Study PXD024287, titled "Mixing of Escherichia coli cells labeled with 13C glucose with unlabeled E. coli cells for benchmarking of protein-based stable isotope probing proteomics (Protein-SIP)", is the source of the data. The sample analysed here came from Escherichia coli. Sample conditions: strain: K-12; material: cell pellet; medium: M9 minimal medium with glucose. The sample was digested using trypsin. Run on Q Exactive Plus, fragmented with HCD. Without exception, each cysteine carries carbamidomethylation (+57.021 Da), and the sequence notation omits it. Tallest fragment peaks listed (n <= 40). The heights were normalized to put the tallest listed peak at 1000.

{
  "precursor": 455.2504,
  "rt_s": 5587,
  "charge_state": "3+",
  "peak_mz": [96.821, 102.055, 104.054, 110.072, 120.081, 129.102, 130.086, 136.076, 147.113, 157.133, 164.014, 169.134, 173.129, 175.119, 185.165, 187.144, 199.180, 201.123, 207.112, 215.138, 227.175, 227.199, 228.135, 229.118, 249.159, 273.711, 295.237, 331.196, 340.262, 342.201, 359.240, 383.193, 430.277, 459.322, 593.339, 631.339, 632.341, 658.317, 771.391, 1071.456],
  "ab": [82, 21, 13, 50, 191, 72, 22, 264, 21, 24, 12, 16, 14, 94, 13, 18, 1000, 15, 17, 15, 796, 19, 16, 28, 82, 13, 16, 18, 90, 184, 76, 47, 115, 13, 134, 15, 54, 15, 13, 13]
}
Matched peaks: immonium E at 102.06 | immonium F at 120.08 | immonium Y at 136.08 | y1 at 175.12 | y3 at 359.24 | internal-PVGE at 383.19 | y4 at 430.28 | y5 at 593.34 | b6 at 658.32
Top hit: QFPVGEIYALAR
Assignment confidence: 0.90
Modifications: none
Calculated mass: 1362.7296 Da
Cleavages seen: 5 of 11
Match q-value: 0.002
Protein: USG-1 protein (usg, P08390)
Protein positions: 28-39
Neutral mass: 1362.729 Da
Residues whose order the peaks leave open: Q1-E6, L10-A11